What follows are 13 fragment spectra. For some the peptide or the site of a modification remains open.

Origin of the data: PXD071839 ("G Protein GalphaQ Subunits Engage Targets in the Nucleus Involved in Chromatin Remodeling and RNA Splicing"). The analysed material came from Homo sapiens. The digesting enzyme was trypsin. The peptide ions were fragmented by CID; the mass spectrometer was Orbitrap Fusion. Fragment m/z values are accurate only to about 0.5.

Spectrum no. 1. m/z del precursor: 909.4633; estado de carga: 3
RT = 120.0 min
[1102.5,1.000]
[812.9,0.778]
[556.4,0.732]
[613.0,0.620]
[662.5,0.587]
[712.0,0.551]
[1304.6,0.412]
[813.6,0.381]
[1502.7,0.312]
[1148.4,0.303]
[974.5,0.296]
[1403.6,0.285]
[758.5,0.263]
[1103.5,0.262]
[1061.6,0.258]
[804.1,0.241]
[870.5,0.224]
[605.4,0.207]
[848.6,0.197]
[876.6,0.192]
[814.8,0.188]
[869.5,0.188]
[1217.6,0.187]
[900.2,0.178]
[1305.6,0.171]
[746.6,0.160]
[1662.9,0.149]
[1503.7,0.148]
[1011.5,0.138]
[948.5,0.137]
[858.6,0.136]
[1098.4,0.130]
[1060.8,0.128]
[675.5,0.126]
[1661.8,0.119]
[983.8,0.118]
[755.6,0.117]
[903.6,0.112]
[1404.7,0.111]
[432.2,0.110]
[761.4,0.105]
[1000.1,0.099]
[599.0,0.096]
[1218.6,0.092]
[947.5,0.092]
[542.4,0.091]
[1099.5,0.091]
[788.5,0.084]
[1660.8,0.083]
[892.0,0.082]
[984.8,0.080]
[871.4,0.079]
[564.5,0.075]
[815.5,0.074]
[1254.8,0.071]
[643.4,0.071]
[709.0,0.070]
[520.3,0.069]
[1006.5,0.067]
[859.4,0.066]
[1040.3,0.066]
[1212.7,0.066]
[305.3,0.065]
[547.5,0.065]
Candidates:
  [+304.2071]-LQELN[+0.9840]AHIVVSDPEDITDC[+57.0215]PR - confident, 98%
Mass error: +4.7 ppm; Explained intensity: 63%; Backbone bonds with an ion: 13 of 20
What each peak is:
432.2 y3
761.4 y6
1102.5 y9
1217.6 y10
1304.6 y11
1403.6 y12
1502.7 y13
675.5 b3
788.5 b4
903.6 b5
974.5 b6
556.4 b7 2+
613.0 b8 2+
662.5 b9 2+
712.0 b10 2+
755.6 b11 2+
812.9 b12 2+
983.8 b15 2+
1040.3 b16 2+
1148.4 b18 2+
746.6 b11-H2O 2+
804.1 b12-H2O 2+
1103.5 y9 iso1
1218.6 y10 iso1
1305.6 y11 iso1
1404.7 y12 iso1
1503.7 y13 iso1

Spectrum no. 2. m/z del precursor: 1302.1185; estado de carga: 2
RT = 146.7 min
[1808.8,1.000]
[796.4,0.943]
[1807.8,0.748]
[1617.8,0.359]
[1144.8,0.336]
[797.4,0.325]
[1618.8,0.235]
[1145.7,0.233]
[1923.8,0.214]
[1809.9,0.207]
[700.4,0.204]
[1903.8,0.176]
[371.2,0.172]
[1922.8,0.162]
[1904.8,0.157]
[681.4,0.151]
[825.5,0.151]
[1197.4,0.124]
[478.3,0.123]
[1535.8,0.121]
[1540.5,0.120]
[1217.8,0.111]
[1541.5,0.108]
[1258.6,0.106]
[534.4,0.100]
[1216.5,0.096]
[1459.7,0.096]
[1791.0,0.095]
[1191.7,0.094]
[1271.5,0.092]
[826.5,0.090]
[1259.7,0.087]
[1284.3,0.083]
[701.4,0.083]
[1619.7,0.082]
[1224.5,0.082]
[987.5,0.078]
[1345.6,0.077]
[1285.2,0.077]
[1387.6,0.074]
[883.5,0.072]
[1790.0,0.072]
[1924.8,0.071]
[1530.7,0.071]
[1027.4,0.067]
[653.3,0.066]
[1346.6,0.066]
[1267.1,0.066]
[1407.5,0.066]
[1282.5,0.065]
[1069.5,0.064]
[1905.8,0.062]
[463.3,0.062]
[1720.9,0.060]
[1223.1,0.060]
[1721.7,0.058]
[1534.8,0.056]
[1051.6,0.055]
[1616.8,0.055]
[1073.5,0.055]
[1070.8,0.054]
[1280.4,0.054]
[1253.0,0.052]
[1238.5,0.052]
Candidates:
  [+304.2071]-ASAFN[+0.9840]SWFENAEEDLTDPVR - confident, 99%
Mass error: +2.9 ppm; Explained intensity: 67%; Backbone bonds with an ion: 12 of 19
What each peak is:
371.2 y3
700.4 y6
1073.5 y9
1144.8 y10
1258.6 y11
1387.6 y12
1534.8 y13
1720.9 y14
1807.8 y15
1922.8 y16
463.3 b2
534.4 b3
681.4 b4
796.4 b5
883.5 b6
1069.5 b7
1216.5 b8
1345.6 b9
1459.7 b10
1530.7 b11
1903.8 b14
1790.0 y15-H2O
1051.6 b7-H2O
653.3 a4
701.4 y6 iso1
797.4 b5 iso1
1145.7 y10 iso1
1259.7 y11 iso1
1346.6 b9 iso1
1721.7 y14 iso1
1808.8 y15 iso1
1904.8 b14 iso1
1923.8 y16 iso1

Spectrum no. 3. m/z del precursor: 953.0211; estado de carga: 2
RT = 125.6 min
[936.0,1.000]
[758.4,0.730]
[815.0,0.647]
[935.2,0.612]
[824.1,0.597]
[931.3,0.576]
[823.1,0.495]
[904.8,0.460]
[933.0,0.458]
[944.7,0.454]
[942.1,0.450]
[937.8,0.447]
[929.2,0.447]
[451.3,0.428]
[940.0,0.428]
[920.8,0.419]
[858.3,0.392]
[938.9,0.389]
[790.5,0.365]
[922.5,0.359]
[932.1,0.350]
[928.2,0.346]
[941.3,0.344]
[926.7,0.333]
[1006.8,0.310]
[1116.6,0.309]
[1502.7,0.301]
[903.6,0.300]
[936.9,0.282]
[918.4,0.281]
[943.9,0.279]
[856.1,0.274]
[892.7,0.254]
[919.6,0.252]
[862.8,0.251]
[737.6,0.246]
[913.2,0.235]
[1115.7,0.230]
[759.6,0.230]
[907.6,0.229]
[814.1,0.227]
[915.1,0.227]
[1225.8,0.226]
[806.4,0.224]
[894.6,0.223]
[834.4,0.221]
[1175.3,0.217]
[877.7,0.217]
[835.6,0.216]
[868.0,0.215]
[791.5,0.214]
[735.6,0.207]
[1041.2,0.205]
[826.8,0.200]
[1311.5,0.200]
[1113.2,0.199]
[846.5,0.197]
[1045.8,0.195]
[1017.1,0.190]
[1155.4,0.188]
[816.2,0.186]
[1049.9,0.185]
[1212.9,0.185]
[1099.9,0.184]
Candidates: unidentified

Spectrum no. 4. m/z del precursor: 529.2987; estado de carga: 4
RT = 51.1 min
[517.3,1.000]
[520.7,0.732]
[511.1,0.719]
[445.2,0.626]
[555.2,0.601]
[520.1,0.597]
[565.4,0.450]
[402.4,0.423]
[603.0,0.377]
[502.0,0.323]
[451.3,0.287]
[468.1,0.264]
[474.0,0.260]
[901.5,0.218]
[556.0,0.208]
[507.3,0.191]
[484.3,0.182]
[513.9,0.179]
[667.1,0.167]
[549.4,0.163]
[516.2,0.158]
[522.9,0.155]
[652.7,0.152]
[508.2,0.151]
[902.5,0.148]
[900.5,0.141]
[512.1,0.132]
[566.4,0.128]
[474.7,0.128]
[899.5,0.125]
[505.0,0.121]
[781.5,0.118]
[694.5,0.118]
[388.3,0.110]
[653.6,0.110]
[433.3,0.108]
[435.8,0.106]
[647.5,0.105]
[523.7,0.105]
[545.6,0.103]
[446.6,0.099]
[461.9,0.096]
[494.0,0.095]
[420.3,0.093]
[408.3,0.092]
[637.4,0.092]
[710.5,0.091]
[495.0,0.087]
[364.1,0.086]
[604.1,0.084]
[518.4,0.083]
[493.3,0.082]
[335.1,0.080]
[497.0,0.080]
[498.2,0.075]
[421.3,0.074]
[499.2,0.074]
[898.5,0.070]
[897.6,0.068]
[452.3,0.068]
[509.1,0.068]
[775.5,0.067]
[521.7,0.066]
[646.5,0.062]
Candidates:
  [+304.2071]-K[+304.2071]QHSDQSENK[+304.2071] with an M+1 precursor - likely, 65%
  [+304.2071]-K[+304.2071]QHSDQ[+0.9840]SENK[+304.2071] - unlikely, 25%
Either deamidation, or the instrument picked a heavier isotope.
What each peak is under the best match:
451.3 y1
565.4 y2
694.5 y3
781.5 y4
502.0 b3 2+
545.6 b4 2+
603.0 b5 2+
402.4 b5 3+
667.1 b6 2+
445.2 b6 3+
710.5 b7 2+
517.3 b8 3+
555.2 b9 3+
433.3 y1-H2O or b2 2+
452.3 y1 iso1
566.4 y2 iso1

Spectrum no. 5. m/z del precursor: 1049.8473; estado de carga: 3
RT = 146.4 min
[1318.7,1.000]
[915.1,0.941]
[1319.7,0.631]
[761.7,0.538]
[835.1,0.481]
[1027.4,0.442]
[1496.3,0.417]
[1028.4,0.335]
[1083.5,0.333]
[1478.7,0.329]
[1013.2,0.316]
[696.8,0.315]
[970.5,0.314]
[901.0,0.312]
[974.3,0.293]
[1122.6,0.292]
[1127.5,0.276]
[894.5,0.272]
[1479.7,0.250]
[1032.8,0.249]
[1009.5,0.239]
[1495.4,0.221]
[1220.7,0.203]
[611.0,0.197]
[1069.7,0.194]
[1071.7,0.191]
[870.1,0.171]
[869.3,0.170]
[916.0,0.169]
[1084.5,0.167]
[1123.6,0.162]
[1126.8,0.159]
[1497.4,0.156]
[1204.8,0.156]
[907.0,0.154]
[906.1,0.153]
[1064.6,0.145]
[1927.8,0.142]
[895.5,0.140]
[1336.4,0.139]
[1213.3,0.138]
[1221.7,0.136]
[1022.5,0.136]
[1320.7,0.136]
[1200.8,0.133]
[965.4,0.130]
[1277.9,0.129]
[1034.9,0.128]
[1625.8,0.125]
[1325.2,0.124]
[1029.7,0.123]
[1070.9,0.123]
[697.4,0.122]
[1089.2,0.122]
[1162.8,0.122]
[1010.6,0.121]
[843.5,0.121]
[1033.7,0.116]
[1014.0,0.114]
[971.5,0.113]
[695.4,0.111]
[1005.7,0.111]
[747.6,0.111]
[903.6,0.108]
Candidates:
  [+304.2071]-MQMFQLHGDEFC[+57.0215]PVLDATFVMVAR with an M+1 precursor - probable, 95%
Explained intensity: 62%; Backbone bonds with an ion: 15 of 23
What each peak is:
894.5 y8
1009.5 y9
1122.6 y10
1221.7 y11
1318.7 y12
1478.7 y13
1625.8 y14
1032.8 y18 2+
1089.2 y19 2+
695.4 b3
970.5 b5
1083.5 b6
1220.7 b7
611.0 b7 2+
696.8 b9 2+
761.7 b10 2+
835.1 b11 2+
915.1 b12 2+
1013.2 b14 2+
1069.7 b15 2+
1127.5 b16 2+
1162.8 b17 2+
1213.3 b18 2+
1336.4 b20 2+
906.1 b12-H2O 2+
895.5 y8 iso1
971.5 b5 iso1
1010.6 y9 iso1
1084.5 b6 iso1
1123.6 y10 iso1
1319.7 y12 iso1
1479.7 y13 iso1

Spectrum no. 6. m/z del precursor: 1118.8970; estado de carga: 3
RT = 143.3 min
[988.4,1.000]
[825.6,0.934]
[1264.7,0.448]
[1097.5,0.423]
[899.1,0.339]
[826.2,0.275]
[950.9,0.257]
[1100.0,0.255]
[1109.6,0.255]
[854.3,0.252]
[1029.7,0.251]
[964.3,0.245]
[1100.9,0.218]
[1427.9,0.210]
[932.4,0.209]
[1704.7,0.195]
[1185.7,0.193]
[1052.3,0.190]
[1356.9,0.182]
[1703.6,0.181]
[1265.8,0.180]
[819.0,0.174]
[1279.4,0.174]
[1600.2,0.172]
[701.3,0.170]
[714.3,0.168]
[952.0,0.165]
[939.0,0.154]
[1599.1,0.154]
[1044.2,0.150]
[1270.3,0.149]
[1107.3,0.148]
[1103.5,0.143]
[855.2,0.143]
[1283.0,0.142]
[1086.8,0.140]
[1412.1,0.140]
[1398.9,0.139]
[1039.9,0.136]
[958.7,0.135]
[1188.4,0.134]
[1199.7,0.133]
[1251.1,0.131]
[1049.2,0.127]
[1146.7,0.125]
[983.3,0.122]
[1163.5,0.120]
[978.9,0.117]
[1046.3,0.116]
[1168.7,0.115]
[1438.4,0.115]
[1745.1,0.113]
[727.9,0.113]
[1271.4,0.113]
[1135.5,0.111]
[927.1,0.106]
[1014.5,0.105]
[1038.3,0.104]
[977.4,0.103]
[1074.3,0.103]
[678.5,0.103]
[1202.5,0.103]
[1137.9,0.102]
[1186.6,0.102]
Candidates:
  [+304.2071]-H[+57.0215]GEEVTPEDVLSAAMYPDVFAHFK[+304.2071] - unlikely, 25%
What each peak is:
1264.7 y8
1427.9 y9
950.9 y14 2+
1014.5 b6
678.5 b9 2+
727.9 b10 2+
899.1 b14 2+
1046.3 b16 2+
819.0 b12-H2O 2+
1265.8 y8 iso1

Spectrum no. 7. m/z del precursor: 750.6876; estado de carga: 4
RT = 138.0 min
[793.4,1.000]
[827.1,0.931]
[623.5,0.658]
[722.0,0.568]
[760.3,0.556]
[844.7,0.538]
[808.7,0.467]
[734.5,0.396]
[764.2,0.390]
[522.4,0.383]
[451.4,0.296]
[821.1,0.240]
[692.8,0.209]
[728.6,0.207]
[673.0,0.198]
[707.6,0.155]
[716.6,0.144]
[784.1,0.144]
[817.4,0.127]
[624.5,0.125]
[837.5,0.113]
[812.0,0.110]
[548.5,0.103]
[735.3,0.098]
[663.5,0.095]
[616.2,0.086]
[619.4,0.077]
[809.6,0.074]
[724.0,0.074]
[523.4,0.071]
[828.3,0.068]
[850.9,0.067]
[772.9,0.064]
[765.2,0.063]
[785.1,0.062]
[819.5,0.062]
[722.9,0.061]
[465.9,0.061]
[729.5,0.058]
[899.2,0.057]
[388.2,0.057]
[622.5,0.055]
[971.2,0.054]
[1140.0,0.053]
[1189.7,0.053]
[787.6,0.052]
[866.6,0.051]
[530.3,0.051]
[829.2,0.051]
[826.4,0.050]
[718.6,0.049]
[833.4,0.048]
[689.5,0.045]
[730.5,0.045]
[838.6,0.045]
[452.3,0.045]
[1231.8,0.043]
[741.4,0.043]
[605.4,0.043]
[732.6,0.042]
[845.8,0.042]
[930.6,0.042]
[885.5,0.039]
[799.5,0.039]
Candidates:
  [+304.2071]-GTRPRLGFEGGQTPFYIRIPK[+304.2071] with an M+1 precursor - possible, 55%
  [+304.2071]-LDGVQLEGDLSLADK[+304.2071]DVTAK[+304.2071] - unlikely, 20%
More than one sequence is compatible with the scan.
What each peak is under the best match:
451.4 y1
548.5 y2
817.4 y4
930.6 y5
784.1 y10 2+
619.4 b3
716.6 b4
1189.7 b8
452.3 y1 iso1

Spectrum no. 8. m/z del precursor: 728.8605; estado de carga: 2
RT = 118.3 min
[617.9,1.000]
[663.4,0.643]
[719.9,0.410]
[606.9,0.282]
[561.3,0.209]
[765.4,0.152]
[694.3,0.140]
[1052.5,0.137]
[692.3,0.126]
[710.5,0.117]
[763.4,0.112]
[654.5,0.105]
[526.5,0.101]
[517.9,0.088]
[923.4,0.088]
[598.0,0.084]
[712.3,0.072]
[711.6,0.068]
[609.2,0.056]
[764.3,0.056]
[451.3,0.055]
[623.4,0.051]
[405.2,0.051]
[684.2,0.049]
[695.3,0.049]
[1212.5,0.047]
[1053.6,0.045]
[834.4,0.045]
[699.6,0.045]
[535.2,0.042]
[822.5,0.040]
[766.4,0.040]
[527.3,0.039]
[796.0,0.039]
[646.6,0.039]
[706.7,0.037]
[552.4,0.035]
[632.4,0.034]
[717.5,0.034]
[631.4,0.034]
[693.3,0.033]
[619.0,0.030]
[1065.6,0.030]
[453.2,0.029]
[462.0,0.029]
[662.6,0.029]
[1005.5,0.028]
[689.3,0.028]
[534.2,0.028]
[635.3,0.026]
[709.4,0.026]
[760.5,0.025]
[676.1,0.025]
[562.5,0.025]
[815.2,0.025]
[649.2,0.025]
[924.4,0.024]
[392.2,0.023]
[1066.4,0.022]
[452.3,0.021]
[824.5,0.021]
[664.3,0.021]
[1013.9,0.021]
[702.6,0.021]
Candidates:
  [+304.2071]-SC[+57.0215]AAAGTEC[+57.0215]LI - confident, 99%
Mass error: +2.9 ppm; Explained intensity: 32%; Backbone bonds with an ion: 9 of 10
What each peak is:
405.2 y3
635.3 y5
692.3 y6
763.4 y7
834.4 y8
1065.6 y10
392.2 b1
552.4 b2
623.4 b3
694.3 b4
765.4 b5
822.5 b6
923.4 b7
1052.5 b8
1212.5 b9
719.9 prec-H2O 2+
693.3 y6 iso1
695.3 b4 iso1
764.3 y7 iso1
766.4 b5 iso1
924.4 b7 iso1
1053.6 b8 iso1
1066.4 y10 iso1

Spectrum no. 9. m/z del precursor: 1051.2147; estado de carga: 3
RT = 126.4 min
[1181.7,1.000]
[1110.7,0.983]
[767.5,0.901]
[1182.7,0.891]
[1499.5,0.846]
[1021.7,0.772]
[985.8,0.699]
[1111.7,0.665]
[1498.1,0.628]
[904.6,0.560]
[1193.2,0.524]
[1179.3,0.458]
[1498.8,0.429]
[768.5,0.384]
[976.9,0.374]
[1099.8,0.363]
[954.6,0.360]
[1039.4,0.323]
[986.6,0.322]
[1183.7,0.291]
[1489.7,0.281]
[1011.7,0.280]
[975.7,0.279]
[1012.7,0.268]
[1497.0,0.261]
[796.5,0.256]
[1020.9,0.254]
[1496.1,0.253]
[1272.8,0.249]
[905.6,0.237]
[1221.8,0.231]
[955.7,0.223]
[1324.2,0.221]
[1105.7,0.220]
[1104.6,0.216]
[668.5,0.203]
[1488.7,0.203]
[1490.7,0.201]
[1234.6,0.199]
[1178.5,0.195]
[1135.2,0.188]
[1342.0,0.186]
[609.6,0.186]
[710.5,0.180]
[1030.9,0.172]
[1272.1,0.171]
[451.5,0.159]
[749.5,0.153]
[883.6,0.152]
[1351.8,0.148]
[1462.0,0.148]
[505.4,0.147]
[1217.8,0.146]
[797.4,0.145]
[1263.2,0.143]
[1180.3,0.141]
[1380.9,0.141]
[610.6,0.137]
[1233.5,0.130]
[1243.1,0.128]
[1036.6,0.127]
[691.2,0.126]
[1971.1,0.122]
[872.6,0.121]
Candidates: no peptide assigned

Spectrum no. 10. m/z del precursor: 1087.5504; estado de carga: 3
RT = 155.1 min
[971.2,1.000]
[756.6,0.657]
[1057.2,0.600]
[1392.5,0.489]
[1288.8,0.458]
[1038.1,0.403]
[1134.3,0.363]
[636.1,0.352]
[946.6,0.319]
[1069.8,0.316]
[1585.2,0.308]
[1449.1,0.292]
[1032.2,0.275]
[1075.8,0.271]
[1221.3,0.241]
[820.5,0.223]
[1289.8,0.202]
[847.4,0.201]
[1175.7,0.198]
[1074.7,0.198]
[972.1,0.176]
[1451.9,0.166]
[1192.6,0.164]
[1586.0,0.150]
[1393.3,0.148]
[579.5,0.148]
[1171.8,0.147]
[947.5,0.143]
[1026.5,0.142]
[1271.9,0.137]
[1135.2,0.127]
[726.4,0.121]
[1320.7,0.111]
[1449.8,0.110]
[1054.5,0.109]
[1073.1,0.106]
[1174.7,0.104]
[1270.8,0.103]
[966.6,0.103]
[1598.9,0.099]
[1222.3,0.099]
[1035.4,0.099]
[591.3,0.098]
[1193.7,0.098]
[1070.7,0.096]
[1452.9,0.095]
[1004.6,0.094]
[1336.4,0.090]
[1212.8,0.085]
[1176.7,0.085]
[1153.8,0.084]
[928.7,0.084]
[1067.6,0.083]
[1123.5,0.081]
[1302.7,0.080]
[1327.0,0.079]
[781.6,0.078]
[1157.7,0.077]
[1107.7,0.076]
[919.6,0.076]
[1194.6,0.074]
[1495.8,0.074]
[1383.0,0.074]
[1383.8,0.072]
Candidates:
  [+304.2071]-EGDQIVGATIYFDNLQSGEVTQLLNTM - probable, 90%
Mass error: +1.5 ppm; Explained intensity: 51%; Backbone bonds with an ion: 15 of 26
What each peak is:
591.3 y5
820.5 y7
919.6 y8
1192.6 y11
1320.7 y12
847.4 b5
946.6 b6
1074.7 b8
1175.7 b9
1288.8 b10
1451.9 b11
1598.9 b12
971.2 b15 2+
1035.4 b16 2+
1171.8 b19 2+
1221.3 b20 2+
1271.9 b21 2+
1392.5 b23 2+
1449.1 b24 2+
1174.7 y11-H2O
1302.7 y12-H2O
928.7 b6-H2O
1157.7 b9-H2O
1270.8 b10-H2O
1069.8 b17-H2O 2+
1327.0 b22-H2O 2+
947.5 b6 iso1
1176.7 b9 iso1
1193.7 y11 iso1
1289.8 b10 iso1
1452.9 b11 iso1

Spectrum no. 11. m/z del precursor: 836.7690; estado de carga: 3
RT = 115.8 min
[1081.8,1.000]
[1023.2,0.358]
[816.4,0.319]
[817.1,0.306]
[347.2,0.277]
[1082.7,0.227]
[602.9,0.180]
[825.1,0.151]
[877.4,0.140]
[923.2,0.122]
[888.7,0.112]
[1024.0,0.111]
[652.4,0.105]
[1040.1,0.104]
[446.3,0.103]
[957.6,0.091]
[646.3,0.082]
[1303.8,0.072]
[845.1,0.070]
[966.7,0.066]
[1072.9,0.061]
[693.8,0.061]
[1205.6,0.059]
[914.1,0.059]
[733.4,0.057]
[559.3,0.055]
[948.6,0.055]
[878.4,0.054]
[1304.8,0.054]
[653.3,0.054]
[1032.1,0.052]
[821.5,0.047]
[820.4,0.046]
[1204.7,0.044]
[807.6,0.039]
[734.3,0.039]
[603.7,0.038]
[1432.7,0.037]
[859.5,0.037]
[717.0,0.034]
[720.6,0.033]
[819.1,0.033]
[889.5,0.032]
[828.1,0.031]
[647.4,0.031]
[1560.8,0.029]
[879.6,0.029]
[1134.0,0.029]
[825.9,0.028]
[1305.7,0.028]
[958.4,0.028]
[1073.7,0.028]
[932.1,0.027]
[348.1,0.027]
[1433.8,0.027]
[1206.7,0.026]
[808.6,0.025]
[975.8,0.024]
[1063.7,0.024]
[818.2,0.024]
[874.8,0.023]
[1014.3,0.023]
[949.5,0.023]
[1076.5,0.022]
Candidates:
  [+304.2071]-SSLQQENLVEQAGSSSLVN[+0.9840]GR - probable, 95%
Mass error: +2.5 ppm; Explained intensity: 67%; Backbone bonds with an ion: 12 of 20
What each peak is:
347.2 y3
446.3 y4
559.3 y5
646.3 y6
733.4 y7
820.4 y8
877.4 y9
948.6 y10
1076.5 y11
1205.6 y12
720.6 b4
1204.7 b8
602.9 b8 2+
1303.8 b9
652.4 b9 2+
1432.7 b10
717.0 b10 2+
1560.8 b11
816.4 b12 2+
845.1 b13 2+
888.7 b14 2+
932.1 b15 2+
1032.1 b17 2+
1081.8 b18 2+
859.5 y9-H2O
807.6 b12-H2O 2+
923.2 b15-H2O 2+
966.7 b16-H2O 2+
1023.2 b17-H2O 2+
647.4 y6 iso1
878.4 y9 iso1
1206.7 y12 iso1
1433.8 b10 iso1

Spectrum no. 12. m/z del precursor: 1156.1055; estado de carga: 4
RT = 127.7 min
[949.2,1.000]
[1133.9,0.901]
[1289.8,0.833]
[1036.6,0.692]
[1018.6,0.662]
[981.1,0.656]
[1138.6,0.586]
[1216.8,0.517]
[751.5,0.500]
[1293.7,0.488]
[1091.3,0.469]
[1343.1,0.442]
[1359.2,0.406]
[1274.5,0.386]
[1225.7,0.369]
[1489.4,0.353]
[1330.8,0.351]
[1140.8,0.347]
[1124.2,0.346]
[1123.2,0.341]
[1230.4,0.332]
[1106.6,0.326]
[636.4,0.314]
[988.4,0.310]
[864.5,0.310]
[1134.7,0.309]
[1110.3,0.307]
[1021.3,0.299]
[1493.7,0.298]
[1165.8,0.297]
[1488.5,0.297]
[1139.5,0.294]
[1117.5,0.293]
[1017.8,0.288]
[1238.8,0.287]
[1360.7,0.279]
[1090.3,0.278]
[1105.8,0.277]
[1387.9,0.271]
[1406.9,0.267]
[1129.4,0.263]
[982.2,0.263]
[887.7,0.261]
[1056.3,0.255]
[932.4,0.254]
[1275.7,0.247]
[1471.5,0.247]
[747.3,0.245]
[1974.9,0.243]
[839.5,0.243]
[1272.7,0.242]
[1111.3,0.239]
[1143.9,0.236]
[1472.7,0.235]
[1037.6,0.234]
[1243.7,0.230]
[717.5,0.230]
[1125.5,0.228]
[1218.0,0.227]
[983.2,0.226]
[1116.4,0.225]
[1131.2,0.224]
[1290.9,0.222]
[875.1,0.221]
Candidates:
  [+304.2071]-VAWAEADENEEEAVILAQEEEGVEK[+304.2071]PAETHLSGK[+304.2071] with an M+1 precursor - probable, 85%
Explained intensity: 21%; Backbone bonds with an ion: 10 of 33
What each peak is:
1243.7 y9
1110.3 y15 2+
1238.8 y17 2+
1274.5 y18 2+
887.7 y19 3+
1230.4 y28 3+
932.4 b6
839.5 b12 2+
875.1 b13 2+
1359.2 b22 2+
1343.1 b31 3+
1272.7 b9-H2O
981.1 y13 2+ or b15 2+
1330.8 b21 2+ or y19 2+

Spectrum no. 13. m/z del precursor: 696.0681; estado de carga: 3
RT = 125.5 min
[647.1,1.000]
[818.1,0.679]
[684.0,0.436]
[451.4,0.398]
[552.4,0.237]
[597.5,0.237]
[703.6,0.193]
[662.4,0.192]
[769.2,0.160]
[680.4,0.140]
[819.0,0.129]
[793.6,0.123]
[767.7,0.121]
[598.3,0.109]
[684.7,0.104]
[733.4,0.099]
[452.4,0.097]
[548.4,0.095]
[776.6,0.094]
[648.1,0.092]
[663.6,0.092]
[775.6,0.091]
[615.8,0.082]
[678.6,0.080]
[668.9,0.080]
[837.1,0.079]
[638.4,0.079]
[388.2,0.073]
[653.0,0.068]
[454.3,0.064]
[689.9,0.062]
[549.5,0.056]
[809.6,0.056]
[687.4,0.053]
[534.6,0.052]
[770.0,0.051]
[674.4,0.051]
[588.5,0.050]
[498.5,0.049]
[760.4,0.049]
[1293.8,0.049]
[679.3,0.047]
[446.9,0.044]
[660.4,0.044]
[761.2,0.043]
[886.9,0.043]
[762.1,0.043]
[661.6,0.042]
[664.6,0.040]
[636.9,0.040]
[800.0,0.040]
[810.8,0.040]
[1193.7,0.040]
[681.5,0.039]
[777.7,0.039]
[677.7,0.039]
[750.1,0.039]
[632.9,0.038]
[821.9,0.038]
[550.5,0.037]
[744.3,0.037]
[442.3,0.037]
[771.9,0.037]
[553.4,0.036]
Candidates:
  [+304.2071]-FLEQQN[+0.9840]QVLETK[+304.2071] - possible, 60%
  [+304.2071]-FLEQQNQ[+0.9840]VLETK[+304.2071] - unlikely, 15%
  [+304.2071]-FLEQQ[+0.9840]NQVLETK[+304.2071] - unlikely, 15%
  [+304.2071]-FLEQ[+0.9840]QNQVLETK[+304.2071] - unlikely, 5%
The site of the modification is ambiguous.
What each peak is under the best match:
451.4 y1
552.4 y2
632.9 y8 2+
818.1 y11 2+
1193.7 b7
597.5 b7 2+
647.1 b8 2+
703.6 b9 2+
776.6 y4-H2O
553.4 y2 iso1
777.7 y4-H2O iso1